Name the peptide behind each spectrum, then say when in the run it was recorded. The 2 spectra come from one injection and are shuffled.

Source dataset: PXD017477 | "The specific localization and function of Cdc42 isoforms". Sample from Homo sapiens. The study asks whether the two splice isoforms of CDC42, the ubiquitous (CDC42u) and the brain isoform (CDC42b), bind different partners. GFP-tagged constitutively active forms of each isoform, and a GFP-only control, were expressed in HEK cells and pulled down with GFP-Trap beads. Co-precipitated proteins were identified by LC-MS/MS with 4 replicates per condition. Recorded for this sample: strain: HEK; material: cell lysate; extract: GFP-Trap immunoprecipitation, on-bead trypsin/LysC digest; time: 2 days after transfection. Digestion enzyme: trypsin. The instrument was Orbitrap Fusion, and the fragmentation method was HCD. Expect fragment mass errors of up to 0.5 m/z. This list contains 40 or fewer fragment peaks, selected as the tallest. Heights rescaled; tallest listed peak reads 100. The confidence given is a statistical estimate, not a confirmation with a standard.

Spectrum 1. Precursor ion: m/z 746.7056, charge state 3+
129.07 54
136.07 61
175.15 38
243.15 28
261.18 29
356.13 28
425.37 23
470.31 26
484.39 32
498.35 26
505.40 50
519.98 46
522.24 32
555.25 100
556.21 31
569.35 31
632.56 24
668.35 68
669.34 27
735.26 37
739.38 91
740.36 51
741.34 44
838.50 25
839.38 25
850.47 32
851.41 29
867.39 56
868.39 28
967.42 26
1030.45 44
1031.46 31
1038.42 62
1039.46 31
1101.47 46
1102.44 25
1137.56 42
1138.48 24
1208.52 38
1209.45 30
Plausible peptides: {"ASQASTHGNLAVAYQALGAHDR": 0.99}
Matched peaks:
- 136.07: Y immonium
- 175.15: y1
- 484.39: b10++
- 498.35: y4
- 519.98: b11++
- 555.25: y5
- 556.21: y5 isotope
- 569.35: b12++
- 668.35: y6
- 669.34: y6 isotope
- 739.38: y7
- 867.39: y8
- 868.39: y8 isotope
- 967.42: b10
- 1030.45: y9
- 1031.46: y9 isotope
- 1038.42: b11
- 1039.46: b11 isotope
- 1101.47: y10
- 1102.44: y10 isotope
- 1137.56: b12
- 1138.48: b12 isotope
- 1208.52: b13
- 1209.45: b13 isotope
Eluted at 31.0 min

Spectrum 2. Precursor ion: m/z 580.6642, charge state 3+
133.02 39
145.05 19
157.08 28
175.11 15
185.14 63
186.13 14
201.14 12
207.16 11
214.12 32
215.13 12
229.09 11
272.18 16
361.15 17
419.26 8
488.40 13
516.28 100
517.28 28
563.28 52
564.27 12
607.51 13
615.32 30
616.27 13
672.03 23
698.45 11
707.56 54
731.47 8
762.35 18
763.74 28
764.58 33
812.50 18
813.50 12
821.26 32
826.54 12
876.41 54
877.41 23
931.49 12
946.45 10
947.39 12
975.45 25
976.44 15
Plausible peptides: {"VNLAELEKEVGNLRR": 0.99}
Matched peaks:
- 157.08: y1-H2O
- 175.11: y1
- 214.12: b2
- 563.28: b10++
- 607.51: y10++
- 615.32: y5
- 616.27: y5 isotope
- 672.03: y11++
- 698.45: y12-H2O++
- 707.56: y12++
- 763.74: y13++
- 821.26: y14++
Eluted at 58.1 min